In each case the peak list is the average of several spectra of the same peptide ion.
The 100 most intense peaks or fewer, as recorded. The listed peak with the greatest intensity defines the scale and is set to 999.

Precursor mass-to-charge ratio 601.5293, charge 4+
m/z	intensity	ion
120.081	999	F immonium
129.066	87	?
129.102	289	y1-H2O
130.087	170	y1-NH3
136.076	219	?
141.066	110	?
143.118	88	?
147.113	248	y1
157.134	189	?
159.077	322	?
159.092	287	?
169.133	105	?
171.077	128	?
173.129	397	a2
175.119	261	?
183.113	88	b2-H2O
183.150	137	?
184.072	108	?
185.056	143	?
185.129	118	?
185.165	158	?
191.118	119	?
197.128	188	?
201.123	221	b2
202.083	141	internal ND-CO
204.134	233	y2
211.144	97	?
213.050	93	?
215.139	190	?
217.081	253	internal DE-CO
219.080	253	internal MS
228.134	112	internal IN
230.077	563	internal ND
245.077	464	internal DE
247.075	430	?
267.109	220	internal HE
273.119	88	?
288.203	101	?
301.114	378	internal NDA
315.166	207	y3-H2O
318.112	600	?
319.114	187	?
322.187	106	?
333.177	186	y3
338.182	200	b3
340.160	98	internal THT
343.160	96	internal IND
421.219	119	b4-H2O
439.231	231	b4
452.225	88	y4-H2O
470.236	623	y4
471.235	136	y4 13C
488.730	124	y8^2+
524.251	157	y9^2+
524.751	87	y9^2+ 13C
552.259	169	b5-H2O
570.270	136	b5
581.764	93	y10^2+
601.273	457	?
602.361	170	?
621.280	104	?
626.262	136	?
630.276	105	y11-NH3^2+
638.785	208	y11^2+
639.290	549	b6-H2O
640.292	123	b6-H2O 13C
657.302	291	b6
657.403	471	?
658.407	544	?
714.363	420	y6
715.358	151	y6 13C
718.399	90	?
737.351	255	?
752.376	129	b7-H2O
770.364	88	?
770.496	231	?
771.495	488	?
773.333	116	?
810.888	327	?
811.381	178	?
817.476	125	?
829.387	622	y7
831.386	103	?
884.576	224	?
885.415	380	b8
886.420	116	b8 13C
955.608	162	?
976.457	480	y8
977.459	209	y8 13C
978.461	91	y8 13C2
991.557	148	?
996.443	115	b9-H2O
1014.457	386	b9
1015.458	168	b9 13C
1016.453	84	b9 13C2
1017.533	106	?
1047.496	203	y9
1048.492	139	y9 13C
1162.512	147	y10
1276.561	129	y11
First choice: VTHTMSLDEINDAFDLMHEGK
Probability: 99%
Mods: none
Chemical formula: C102H159N27O36S2
Calculated monoisotopic mass: 2402.0882 Da
Matched intensity: 59%

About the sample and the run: Sample species: Escherichia coli. Fragmented by HCD.